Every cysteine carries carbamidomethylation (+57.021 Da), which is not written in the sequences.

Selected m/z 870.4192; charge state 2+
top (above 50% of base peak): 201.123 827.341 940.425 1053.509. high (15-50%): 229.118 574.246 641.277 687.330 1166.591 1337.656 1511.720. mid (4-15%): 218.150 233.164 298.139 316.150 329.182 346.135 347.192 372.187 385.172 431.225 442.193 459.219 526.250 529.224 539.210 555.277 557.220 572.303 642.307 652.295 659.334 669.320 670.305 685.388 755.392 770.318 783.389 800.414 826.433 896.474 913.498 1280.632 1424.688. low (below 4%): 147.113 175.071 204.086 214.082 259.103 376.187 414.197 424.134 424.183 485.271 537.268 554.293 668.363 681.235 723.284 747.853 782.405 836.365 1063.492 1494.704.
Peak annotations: 147.113 y1 | 175.071 internal SS | 201.123 a2 | 218.150 y2 | 229.118 b2 | 259.103 internal SGN | 298.139 b3-18 | 316.150 b3 | 346.135 internal SSGN | 372.187 internal SGNI | 385.172 b4-18 | 442.193 b5-18 | 557.220 b6-17 | 574.246 b6 | 659.334 a7 | 670.305 b7-17 | 687.330 b7 | 747.853 y14-17(2+) | 782.405 b8-18 | 783.389 b8-17 | 800.414 b8 | 827.341 y7 | 896.474 b9-17 | 913.498 b9 | 940.425 y8 | 1053.509 y9 | 1166.591 y10 | 1280.632 y11 | 1337.656 y12 | 1424.688 y13 | 1494.704 y14-17 | 1511.720 y14
Sequences that fit:
- DISSGNILLDN[Deamidated]DYTAK (prob. 0.90)
Molecular formula: C74H118N18O30; Precursor mass error: -1.3 ppm; Matched intensity: 79%; Bond coverage: 10 of 15; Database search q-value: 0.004

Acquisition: Organism: Arabidopsis thaliana. Sample conditions: material: seedlings, MIK2-HA gel band; genotype: 35S::MIK2-HA overexpression; time: 2 weeks; medium: 1/2 MS plates; extract: anti-HA immunoprecipitation, in-gel trypsin digest. Proteins were digested with trypsin. The spectra come from Orbitrap Fusion Lumos, and fragmentation was by HCD.